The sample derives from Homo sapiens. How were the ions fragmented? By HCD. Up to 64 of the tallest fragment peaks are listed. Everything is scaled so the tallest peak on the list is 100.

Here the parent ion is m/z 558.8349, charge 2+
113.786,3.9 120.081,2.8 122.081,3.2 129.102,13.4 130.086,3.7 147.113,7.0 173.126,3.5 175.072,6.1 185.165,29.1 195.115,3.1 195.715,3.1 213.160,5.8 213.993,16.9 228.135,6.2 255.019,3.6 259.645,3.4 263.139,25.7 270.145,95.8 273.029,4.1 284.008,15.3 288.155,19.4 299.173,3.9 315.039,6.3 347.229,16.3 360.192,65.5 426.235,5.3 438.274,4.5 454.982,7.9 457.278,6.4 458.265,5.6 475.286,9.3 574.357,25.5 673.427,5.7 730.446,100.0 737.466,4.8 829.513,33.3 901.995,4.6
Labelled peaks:
147.113: y1 +K
347.229: y3 +SI
475.286: y4 +Q
574.357: y5 +V
673.427: y6 +V
730.446: y7 +G
829.513: y8 +V
175.072: b2 +SS
288.155: b3 +L
129.102: y1-H2O
130.086: y1-NH3
457.278: y4-H2O
458.265: y4-NH3
270.145: b3-H2O
426.235: b5-H2O
185.165: internal-LV-CO
213.160: internal-LV
228.135: internal-VQ
Match: SSLVGVVQSIK - 0.99
Error: +0.2 ppm; Cleavages seen: 8 of 10; Taxon: Homo sapiens; Neutral mass: 1115.655 Da; Order not shown by the fragments: S9-I10